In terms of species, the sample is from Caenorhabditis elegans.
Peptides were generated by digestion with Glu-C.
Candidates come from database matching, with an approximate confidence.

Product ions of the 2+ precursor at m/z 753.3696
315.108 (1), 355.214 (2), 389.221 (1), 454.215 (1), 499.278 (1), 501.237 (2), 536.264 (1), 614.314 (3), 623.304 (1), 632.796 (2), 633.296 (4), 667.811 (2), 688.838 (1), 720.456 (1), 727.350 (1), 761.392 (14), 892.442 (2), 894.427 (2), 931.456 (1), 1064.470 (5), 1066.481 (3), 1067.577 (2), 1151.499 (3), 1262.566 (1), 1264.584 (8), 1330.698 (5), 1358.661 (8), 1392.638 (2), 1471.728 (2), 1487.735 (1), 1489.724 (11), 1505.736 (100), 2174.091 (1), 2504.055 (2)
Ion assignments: 536.264: y(4), 761.392: y(7), 892.442: y(8), 1064.470: y(10), 1151.499: y(11), 1264.584: y(12), 632.796: y(12)^2, 1392.638: y(13), 499.278: b(5), 614.314: b(6), 623.304: b(12)^2, 1358.661: b(13), 727.350: b(7)-H2O, 1505.736: parent, 389.221: int(M(ox)KL)
Best candidate: LQISGDMPGAM(ox)KLE (prob. 0.98)
Mods: oxidation on M11
Chemical formula: C63H108N16O22S2
Precursor mass error: -1.3 ppm
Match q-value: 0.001
Stretches of unproven order: P8-A10, M11-K12